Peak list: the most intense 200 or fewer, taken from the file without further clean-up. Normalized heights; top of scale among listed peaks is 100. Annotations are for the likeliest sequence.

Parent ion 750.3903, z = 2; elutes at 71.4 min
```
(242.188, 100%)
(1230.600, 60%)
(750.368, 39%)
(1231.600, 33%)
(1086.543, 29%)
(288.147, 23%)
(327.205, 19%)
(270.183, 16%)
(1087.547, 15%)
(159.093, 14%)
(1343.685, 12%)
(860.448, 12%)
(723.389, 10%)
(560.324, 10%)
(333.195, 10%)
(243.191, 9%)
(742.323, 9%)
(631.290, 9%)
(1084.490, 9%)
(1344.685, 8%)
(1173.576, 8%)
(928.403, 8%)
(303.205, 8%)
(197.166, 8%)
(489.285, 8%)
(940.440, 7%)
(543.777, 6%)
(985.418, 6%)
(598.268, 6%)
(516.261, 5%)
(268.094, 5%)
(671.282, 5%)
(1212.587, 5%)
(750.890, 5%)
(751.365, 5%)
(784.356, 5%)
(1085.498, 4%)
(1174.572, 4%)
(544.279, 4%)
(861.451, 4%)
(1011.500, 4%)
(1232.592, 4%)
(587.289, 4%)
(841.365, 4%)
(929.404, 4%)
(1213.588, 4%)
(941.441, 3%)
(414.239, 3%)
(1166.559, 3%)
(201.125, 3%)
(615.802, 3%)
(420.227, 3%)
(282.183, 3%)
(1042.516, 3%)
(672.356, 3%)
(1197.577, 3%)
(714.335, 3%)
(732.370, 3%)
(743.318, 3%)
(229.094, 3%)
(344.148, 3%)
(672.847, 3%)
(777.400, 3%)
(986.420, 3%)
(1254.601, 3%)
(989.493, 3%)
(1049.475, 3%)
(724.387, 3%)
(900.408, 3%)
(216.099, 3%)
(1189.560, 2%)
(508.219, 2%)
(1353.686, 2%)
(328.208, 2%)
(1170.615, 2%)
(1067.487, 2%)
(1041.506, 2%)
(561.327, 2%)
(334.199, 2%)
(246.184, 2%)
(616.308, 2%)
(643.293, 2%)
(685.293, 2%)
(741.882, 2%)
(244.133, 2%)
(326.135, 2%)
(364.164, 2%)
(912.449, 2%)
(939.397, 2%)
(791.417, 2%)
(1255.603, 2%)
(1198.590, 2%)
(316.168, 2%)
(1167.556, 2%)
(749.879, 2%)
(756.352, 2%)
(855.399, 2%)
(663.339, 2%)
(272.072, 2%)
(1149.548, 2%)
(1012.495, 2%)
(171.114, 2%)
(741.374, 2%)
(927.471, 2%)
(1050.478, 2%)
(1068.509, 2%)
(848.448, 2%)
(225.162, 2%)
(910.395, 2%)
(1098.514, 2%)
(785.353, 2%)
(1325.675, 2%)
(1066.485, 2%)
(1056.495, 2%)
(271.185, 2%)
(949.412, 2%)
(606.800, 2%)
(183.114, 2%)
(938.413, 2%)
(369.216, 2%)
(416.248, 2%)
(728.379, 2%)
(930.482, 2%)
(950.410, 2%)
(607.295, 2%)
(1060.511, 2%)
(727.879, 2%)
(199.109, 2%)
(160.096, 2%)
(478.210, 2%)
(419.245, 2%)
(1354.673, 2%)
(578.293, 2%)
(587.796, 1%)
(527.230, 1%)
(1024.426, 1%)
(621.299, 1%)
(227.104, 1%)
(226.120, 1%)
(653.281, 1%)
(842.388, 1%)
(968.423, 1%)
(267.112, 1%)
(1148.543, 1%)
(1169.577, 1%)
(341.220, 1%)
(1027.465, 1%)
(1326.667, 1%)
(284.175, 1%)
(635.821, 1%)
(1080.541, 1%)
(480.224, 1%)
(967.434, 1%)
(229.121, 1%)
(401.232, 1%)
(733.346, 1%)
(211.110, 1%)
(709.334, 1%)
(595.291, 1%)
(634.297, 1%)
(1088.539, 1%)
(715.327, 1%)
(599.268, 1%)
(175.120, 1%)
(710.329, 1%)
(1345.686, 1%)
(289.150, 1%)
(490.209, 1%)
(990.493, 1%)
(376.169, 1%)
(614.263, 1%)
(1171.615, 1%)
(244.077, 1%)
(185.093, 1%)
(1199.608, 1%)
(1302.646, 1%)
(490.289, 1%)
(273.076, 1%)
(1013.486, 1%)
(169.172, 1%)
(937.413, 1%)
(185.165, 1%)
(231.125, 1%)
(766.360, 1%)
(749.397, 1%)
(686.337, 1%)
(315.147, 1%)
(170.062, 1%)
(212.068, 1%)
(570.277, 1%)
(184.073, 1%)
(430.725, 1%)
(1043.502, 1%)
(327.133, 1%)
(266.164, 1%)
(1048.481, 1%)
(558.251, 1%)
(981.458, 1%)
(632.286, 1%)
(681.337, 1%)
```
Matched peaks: 246.184 y2, 303.205 y3, 489.285 y4, 560.324 y5, 723.389 y6, 860.448 y7, 430.725 y7 2+, 989.493 y8, 1086.543 y9, 543.777 y9 2+, 1173.576 y10, 587.289 y10 2+, 1230.600 y11, 615.802 y11 2+, 1343.685 y12, 270.183 b2, 327.205 b3, 414.239 b4, 777.400 b7, 1011.500 b9, 1197.577 b10, 1254.601 b11, 578.293 y10-H2O 2+, 1212.587 y11-H2O, 606.800 y11-H2O 2+, 1325.675 y12-H2O, 663.339 y12-H2O 2+, 242.188 a2, 749.397 a7, 1169.577 a10, 741.882 prec-NH3 2+, 171.114 internal IG, 185.093 internal SP, 199.109 internal PE-CO, 227.104 internal PE, 267.112 internal EH, 315.147 internal AWG, 364.164 internal PEH, 478.210 internal YAWG, 527.230 internal PEHY, 558.251 internal HYAW, 598.268 internal PEHYA, 159.093 immonium W, 160.096 immonium W isotope, 243.191 a2 isotope, 271.185 b2 isotope, 328.208 b3 isotope, 490.289 y4 isotope, 544.279 y9 2+ isotope, 561.327 y5 isotope, 587.796 y10 2+ isotope, 599.268 internal PEHYA isotope, 616.308 y11 2+ isotope, 724.387 y6 isotope, 861.451 y7 isotope, 990.493 y8 isotope, 1012.495 b9 isotope, 1087.547 y9 isotope, 1174.572 y10 isotope, 1198.590 b10 isotope, 1213.588 y11-H2O isotope, 1231.600 y11 isotope, 1255.603 b11 isotope, 1326.667 y12-H2O isotope, 1344.685 y12 isotope, 1345.686 y12 2nd isotope
Best match: [+57.0215]-VIGSPEHYAWGVK
Posterior probability: 0.60
Observed mass: 1498.766 Da

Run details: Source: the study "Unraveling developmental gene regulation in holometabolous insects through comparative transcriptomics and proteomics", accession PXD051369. Organism(s): Bombyx mori. Sample conditions: material: whole animal; time: egg, freshly laid (white); stage: egg. The digestion used trypsin. Measured on Orbitrap Exploris 480 (HCD).